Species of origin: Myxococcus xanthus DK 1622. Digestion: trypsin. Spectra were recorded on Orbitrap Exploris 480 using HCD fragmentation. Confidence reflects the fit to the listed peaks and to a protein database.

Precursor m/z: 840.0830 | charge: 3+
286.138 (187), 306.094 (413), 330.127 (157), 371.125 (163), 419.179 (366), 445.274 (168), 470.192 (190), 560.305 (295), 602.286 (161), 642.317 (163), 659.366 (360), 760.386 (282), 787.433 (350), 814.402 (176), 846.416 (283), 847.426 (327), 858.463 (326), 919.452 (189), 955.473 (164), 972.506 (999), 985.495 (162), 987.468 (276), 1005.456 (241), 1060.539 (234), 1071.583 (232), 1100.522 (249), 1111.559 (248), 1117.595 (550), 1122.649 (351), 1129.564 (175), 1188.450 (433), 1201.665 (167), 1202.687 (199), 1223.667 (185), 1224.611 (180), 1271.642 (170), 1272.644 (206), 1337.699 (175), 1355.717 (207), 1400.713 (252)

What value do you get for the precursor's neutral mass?
The value is 2517.227 Da, the product of (m/z − 1.00728) and 3.

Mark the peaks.
445.274: y(4)
560.305: y(5)
659.366: y(6)
787.433: y(7)
858.463: y(8)
972.506: y(9)
1071.583: y(10)
1271.642: y(12)
1400.713: y(13)
642.317: b(6)
1005.456: b(9)
955.473: y(9)-NH3
1100.522: b(10)-H2O
330.127: internal DDV
1272.644: y(12) M+1

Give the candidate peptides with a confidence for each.
1. LAQDDVFESIEAEVNAQVDQAVK | almost certain

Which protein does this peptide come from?
Pyruvate dehydrogenase E1 component subunit alpha (pdhA, Q1D8Y8), residues 296 to 318.

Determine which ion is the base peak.
m/z 972.506 is assigned as y(9), that is, the last 9 residues (NAQVDQAVK), charge 1+.

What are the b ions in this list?
b6 and b9.

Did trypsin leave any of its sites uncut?
It has none.